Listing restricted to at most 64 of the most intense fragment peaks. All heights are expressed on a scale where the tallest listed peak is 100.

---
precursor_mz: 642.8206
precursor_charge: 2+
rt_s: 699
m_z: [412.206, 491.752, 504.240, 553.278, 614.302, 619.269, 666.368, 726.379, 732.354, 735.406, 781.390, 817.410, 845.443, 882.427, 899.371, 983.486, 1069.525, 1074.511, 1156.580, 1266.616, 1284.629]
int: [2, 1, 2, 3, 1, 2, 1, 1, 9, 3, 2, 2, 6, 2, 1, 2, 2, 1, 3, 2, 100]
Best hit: GASSHLLDEAER 90%
Calculated monoisotopic mass: 1283.6106 Da
Precursor mass error: +12.5 ppm
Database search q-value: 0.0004
Residues the ladder does not order: E9-R12
Peak labels: y8^2 (491.752), y4 (504.240), b6 (553.278), y11^2 (614.302), y5 (619.269), b7 (666.368), y6 (732.354), b8 (781.390), y7 (845.443), y9 (1069.525), y10 (1156.580), prec (1284.629)

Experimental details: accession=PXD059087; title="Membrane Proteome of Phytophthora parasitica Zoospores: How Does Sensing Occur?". Organism of origin: Phytophthora nicotianae. Experimental condition: material: zoospore flagella membrane fraction; time: zoospore stage; medium: V8 liquid medium, then 2% water agar for 7 days, zoospores released in water; extract: membrane-enriched (Mem-PER), SDS-PAGE gel band in-gel tryptic digest. Proteins were digested with trypsin. The experiment used timsTOF Pro as its mass spectrometer.